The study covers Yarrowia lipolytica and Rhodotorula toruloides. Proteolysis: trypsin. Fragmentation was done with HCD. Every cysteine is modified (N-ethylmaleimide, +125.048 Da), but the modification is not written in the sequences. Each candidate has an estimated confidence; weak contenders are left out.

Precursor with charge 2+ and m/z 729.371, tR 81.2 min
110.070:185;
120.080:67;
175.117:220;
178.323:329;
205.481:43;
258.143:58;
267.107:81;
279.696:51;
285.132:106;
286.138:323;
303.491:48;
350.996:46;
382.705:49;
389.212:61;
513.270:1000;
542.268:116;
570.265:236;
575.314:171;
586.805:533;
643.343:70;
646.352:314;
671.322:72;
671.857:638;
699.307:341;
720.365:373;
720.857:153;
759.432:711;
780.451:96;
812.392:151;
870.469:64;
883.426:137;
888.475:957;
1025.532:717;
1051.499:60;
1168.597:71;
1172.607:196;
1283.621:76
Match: DGLFHELASVVDR (99%)
Mods: none
Monoisotopic mass: 1456.7310 Da
Backbone bonds with an ion: 11 of 12
Marked peaks: 175.12 = y1, 389.21 = y3, 575.31 = y5, 646.35 = y6, 759.43 = y7, 888.48 = y8, 1025.53 = y9, 513.27 = y9++, 1172.61 = y10, 586.81 = y10++, 643.34 = y11++, 671.86 = y12++, 286.14 = b3, 570.27 = b5, 699.31 = b6, 812.39 = b7, 883.43 = b8, 1168.60 = b11, 1283.62 = b12, 870.47 = y8-H2O, 258.14 = a3, 542.27 = a5, 720.37 = parent-H2O++, 720.86 = parent-NH3++, 267.11 = internal HE, 285.13 = internal FH, 110.07 = Imm-H, 120.08 = Imm-F